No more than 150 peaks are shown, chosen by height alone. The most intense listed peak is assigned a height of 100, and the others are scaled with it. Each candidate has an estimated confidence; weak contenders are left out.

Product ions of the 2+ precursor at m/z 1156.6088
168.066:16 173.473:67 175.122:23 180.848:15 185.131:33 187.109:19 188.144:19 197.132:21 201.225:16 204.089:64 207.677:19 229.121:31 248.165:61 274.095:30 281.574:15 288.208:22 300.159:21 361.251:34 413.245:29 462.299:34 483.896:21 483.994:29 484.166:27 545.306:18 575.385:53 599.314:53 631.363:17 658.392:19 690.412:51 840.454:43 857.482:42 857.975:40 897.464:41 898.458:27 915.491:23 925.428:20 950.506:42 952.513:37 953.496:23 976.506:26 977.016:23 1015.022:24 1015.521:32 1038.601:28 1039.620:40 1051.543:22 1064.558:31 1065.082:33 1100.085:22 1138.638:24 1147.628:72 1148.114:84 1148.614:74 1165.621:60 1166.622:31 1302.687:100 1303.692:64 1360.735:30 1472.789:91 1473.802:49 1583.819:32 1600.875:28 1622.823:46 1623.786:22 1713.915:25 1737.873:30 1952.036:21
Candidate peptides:
1. LAVEADLQGLHNVFDDLTLTK, 0.99
Modified residues: none
Elemental formula: C103H166N26O34
Theoretical neutral mass: 2311.2060 Da
Share of listed intensity explained: 67%
Bonds covered: 16 of 20
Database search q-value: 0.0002
Observed mass: 2311.203 Da
Order taken from the database: A5-D6, N12-V13, F14-D15, T20-K21
Ion assignments: b2+ at 185.131; int(VE) at 229.121; y2+ at 248.165; int(AVE) at 300.159; y3+ at 361.251; b4+ at 413.245; y4+ at 462.299; y5+ at 575.385; b6+ at 599.314; y6+ at 690.412; b8+ at 840.454; y15++ at 857.482; b9+ at 897.464; y17++ at 950.506; y8+ at 952.513; b18++ at 976.506; b18++ isotope at 977.016; y18++ at 1015.022; y18++ isotope at 1015.521; y19++ at 1064.558; y20++ at 1100.085; b11+ at 1147.628; precursor-NH3++ at 1148.114; precursor-NH3++ isotope at 1148.614; y10+ at 1165.621; y10+ isotope at 1166.622; y11+ at 1302.687; y11+ isotope at 1303.692; b13+ at 1360.735; y13+ at 1472.789; y13+ isotope at 1473.802; y14-NH3+ at 1583.819; y14+ at 1600.875; b15+ at 1622.823; y15+ at 1713.915; b16+ at 1737.873; b18+ at 1952.036

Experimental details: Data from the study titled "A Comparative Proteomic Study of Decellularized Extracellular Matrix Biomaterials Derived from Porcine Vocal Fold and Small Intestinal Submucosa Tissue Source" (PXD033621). The biological material was derived from Sus scrofa. Experimental condition: material: small intestinal submucosa; treatment: decellularized (commercial). The sample was digested using trypsin. Instrument used: Orbitrap Fusion.